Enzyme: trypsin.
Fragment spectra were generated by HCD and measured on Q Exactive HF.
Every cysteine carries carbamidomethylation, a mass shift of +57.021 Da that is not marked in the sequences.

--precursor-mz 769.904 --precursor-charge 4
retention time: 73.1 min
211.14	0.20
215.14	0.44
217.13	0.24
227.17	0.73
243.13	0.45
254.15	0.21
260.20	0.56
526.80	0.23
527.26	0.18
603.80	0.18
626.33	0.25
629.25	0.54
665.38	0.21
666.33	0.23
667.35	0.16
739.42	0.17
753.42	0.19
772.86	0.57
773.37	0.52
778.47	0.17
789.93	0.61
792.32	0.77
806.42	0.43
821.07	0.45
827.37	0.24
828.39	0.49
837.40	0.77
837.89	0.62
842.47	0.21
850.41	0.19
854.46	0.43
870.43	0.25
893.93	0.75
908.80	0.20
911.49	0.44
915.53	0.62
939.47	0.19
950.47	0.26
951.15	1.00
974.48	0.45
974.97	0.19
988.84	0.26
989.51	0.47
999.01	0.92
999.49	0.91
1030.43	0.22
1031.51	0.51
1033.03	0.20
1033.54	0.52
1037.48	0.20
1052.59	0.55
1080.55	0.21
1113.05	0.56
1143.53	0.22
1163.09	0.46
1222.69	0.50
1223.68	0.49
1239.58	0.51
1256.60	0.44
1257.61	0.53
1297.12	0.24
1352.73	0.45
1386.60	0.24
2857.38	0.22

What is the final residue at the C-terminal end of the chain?
Residue: lysine (K).

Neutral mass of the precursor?
The value is 3075.587 Da, the product of (m/z − 1.00728) and 4.

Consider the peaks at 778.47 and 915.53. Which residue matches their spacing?
The gap amounts to 137.06; the matching residue is histidine (H) at residue mass 137.06.

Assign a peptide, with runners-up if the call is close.
LLELFHVCEDLENIEGLHHLYEIIK
Est. probability: 0.99

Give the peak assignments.
227.17 = b2 | 260.20 = y2 | 526.80 = y8^2 | 753.42 = b6 | 778.47 = y6 | 789.93 = y13^2 | 821.07 = y20^3 | 854.46 = y14^2 | 915.53 = y7 | 1033.03 = y17^2 | 1052.59 = y8 | 1113.05 = y18^2 | 1222.69 = y10 | 1256.60 = b10 | 1257.61 = b10 isotope

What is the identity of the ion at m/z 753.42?
The m/z 753.42 peak is b6, meaning the first 6 residues (LLELFH), charge 1+.